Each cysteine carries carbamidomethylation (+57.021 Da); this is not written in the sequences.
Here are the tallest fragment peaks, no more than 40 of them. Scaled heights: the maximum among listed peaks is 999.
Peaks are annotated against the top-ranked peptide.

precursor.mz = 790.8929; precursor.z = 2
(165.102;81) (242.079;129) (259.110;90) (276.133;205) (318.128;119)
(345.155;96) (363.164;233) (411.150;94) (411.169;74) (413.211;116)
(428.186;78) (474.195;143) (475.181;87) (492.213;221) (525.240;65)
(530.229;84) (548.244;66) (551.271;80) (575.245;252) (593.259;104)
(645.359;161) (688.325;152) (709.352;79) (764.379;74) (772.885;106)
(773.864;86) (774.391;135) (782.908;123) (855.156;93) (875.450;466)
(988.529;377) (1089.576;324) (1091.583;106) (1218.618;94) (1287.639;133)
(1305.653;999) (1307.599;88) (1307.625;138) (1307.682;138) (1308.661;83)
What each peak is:
645.359	y5
774.391	y6 +E
875.450	y7 +T
988.529	y8 +I
1089.576	y9 +T
1218.618	y10 +E
1305.653	y11 +S
276.133	b2 +FQ
363.164	b3 +S
492.213	b4 +E
593.259	b5 +T
1307.599	b11
1287.639	y11-H2O
259.110	b2-NH3
345.155	b3-H2O
474.195	b4-H2O
475.181	b4-NH3
575.245	b5-H2O
688.325	b6-H2O
318.128	int SET
Plausible peptides:
  FQSETITEEELVR - 0.99
Formula: C68H109N17O26 | Precursor error: -1.1 ppm | Explained intensity: 70% | Backbone bonds with an ion: 8 of 12 | Neutral mass: 1579.771 Da | Stretches of unproven order: F1-Q2, E9-L11, V12-R13

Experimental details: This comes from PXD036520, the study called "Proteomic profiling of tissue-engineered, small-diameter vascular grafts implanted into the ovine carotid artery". The specimen is from Ovis aries. Protease used: trypsin. Acquired on timsTOF Pro.